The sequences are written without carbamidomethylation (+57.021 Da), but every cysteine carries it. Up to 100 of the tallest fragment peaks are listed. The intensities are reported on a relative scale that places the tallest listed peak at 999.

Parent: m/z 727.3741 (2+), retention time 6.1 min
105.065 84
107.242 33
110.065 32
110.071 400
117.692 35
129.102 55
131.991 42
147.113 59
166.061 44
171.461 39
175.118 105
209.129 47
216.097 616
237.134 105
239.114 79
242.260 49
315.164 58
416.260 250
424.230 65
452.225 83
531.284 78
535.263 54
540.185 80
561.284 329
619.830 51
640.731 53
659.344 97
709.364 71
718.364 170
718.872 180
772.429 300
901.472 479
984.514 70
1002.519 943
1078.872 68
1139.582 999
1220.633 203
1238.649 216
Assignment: SQVHTELQDLQR
Probability correct: 99%
Explained intensity: 88%; Backbone bonds with an ion: 9 of 11
Assigned peaks: 110.071 = immonium H; 175.118 = y1; 216.097 = b2; 237.134 = int VH; 239.114 = int HT; 315.164 = b3; 416.260 = y3; 424.230 = a4; 452.225 = b4; 531.284 = y4; 535.263 = b5-H2O; 561.284 = y9-H2O++; 619.830 = y10++; 659.344 = y5; 718.364 = parent-H2O++; 718.872 = parent-H2O++ M+1; 772.429 = y6; 901.472 = y7; 984.514 = y8-H2O; 1002.519 = y8; 1139.582 = y9; 1220.633 = y10-H2O; 1238.649 = y10

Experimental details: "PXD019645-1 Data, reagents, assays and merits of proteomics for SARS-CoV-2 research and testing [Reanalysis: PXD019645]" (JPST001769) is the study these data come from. enzyme=trypsin. Spectrometer: Orbitrap Fusion Lumos.